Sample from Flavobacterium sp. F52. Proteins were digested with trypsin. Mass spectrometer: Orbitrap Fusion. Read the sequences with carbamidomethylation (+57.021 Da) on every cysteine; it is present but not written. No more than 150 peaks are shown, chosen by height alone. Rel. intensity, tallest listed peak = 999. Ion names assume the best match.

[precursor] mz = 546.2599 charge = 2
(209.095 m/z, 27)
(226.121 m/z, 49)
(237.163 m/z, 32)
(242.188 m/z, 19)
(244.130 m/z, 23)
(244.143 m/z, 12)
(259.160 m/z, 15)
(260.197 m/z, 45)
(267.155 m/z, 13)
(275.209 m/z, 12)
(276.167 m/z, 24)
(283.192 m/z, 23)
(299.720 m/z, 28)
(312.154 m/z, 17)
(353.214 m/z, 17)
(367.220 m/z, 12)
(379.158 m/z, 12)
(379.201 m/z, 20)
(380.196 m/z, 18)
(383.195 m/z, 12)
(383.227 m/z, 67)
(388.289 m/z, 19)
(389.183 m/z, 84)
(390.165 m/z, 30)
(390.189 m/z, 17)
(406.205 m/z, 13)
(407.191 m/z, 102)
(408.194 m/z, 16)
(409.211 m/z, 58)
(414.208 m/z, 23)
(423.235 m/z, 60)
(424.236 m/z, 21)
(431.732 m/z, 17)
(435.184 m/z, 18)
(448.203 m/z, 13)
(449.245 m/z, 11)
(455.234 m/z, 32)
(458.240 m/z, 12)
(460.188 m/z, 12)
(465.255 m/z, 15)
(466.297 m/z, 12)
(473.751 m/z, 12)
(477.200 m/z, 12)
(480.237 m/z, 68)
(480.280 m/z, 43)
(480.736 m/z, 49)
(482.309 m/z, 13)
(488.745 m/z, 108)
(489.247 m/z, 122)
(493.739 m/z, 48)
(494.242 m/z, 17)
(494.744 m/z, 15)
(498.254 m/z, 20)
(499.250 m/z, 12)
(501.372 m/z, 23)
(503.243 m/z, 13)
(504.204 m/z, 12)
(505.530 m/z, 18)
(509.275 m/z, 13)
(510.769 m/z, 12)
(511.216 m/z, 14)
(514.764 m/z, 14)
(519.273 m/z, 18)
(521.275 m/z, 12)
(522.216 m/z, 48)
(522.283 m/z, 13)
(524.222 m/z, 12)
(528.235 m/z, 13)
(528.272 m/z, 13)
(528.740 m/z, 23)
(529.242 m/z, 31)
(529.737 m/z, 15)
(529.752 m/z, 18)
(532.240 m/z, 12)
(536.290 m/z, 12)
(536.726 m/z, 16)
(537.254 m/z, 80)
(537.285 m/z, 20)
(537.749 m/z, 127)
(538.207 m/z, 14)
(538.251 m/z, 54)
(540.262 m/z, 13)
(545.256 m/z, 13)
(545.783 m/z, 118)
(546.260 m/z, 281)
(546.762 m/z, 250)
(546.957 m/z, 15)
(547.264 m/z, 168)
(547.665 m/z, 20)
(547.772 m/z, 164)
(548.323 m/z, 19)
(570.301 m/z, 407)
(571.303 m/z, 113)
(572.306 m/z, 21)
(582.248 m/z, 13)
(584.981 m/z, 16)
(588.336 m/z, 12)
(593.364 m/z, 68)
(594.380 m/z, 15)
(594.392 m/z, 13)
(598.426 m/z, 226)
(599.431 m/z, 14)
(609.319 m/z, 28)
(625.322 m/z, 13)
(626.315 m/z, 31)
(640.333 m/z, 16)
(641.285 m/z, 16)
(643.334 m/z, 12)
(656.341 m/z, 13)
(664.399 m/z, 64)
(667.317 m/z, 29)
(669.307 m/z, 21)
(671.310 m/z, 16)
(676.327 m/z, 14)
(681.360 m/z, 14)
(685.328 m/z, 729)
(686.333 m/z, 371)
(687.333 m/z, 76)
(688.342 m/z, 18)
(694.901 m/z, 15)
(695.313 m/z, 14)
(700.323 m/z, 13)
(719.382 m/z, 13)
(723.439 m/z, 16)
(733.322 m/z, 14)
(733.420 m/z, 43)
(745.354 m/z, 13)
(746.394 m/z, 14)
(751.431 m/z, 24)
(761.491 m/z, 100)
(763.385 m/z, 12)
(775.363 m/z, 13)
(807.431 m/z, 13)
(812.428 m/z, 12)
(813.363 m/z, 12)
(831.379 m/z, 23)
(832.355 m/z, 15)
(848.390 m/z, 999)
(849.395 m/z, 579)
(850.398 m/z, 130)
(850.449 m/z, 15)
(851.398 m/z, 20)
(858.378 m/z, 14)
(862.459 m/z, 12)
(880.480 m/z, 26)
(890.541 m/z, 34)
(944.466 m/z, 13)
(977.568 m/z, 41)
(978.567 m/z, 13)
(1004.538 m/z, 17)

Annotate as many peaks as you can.
276.167 is y2 +TR; 423.235 is y3 +F; 570.301 is y4 +F; 685.328 is y5 +D; 848.390 is y6 +Y; 488.745 is y7^2+ +K; 244.130 is b2 +DK; 407.191 is b3 +Y; 522.216 is b4 +D; 406.205 is y3-NH3; 667.317 is y5-H2O; 480.237 is y7-NH3^2+; 226.121 is b2-H2O; 389.183 is b3-H2O; 390.165 is b3-NH3; 504.204 is b4-H2O; 379.201 is a3; 537.254 is precursor-H2O^2+; 537.749 is precursor-NH3^2+; 546.260 is precursor^2+; 511.216 is int(DFFT); 390.189 is b3-H2O M+1; 408.194 is b3 M+1; 424.236 is y3 M+1; 480.736 is y7-NH3^2+ M+1; 489.247 is y7^2+ M+1; 538.251 is precursor-NH3^2+ M+1; 546.762 is precursor^2+ M+1; 547.264 is precursor^2+ M+2; 571.303 is y4 M+1; 572.306 is y4 M+2; 686.333 is y5 M+1; 687.333 is y5 M+2; 688.342 is y5 M+3; 849.395 is y6 M+1; 850.398 is y6 M+2; 851.398 is y6 M+3

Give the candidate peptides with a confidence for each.
DKYDFFTR
Probability correct: 99%
Other contenders: n/a

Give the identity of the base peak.
m/z 848.390 is assigned as y6, that is, the last 6 residues (YDFFTR), charge 1+.